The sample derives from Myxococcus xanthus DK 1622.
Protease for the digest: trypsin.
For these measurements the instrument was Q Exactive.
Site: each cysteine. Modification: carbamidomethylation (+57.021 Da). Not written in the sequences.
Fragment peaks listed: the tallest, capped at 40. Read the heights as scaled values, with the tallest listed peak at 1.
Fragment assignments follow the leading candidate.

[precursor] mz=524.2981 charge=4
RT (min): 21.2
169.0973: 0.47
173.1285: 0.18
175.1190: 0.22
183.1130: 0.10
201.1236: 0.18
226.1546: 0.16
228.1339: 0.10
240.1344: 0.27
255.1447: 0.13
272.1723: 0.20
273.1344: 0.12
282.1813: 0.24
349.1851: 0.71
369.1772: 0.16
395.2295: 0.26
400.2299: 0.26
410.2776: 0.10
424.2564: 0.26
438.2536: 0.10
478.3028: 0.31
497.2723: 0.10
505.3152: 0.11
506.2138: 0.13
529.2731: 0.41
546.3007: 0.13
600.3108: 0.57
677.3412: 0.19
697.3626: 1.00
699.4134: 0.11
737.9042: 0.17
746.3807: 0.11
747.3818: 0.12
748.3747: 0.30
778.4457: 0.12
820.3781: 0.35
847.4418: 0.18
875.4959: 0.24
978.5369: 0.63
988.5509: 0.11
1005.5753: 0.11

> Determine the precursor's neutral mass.
That works out to 2093.163 Da: (m/z − 1.00728) × 4.

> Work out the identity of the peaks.
- y1, 175.12
- y2, 272.17
- y3, 400.23
- y4, 529.27
- y5, 600.31
- y6, 697.36
- y6 2+, 349.19
- y9, 978.54
- y14 2+, 737.90
- b2, 226.15
- b4, 424.26
- b10, 988.55
- b14 2+, 699.41
- y2-NH3, 255.14
- b5-H2O, 505.32
- int(PA), 169.10
- int(TV-CO), 173.13
- int(TV-H2O), 183.11
- int(TV), 201.12
- int(PAA), 240.13
- int(PAL), 282.18
- int(PAAE), 369.18
- int(PPTV), 395.23
- int(KPAL), 410.28
- int(PAAEK), 497.27

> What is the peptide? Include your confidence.
KPPTVPPAAEKPALPAEQPR - almost certain, 99%

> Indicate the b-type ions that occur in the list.
b2, b4, b10 and b14.

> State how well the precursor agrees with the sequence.
Against the calculated m/z of 524.2981, the error is 0.0 ppm.

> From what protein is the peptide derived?
Signal recognition particle receptor FtsY (ftsY, Q1D0F1), residues 18 to 37.